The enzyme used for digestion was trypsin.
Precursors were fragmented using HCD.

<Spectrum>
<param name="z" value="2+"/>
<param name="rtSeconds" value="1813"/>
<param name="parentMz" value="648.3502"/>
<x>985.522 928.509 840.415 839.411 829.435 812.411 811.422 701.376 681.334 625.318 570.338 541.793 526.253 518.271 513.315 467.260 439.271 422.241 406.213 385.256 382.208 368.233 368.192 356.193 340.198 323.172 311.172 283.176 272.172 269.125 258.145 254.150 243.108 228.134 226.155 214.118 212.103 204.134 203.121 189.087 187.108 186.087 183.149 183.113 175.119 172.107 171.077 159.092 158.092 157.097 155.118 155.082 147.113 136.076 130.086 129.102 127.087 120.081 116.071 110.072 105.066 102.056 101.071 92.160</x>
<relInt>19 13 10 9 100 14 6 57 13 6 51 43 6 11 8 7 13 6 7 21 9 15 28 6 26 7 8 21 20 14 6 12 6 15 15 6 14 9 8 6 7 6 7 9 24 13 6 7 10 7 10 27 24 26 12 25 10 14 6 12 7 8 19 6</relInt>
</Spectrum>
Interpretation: VGGPGVQMGGAPIR
Probability: 99%
Modified residues: none; Calculated mass: 1294.6816 Da; Precursor mass error: +3.3 ppm; Cleavages seen: 10 of 13; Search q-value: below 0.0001; Order not fixed by the main ion series: V1-G2, G10-A11, P12-I13
Labelled peaks: y1 at 175.119; y3 at 385.256; y5 at 513.315; y6 at 570.338; y7 at 701.376; y8 at 829.435; y9 at 928.509; y10 at 985.522; y11²⁺ at 541.793; b2 at 157.097; b3 at 214.118; b4 at 311.172; b5 at 368.192; b6 at 467.260; y1-NH3 at 158.092; y3-NH3 at 368.233; y4-NH3 at 439.271; y8-NH3 at 812.411; a2 at 129.102; a4 at 283.176; a5 at 340.198; internal-GP-CO at 127.087; internal-GP at 155.082; internal-GGA at 186.087; internal-GGP at 212.103; internal-VQ at 228.134; internal-PGV at 254.150; internal-GGPG at 269.125; internal-PGVQ at 382.208; immonium Q at 101.071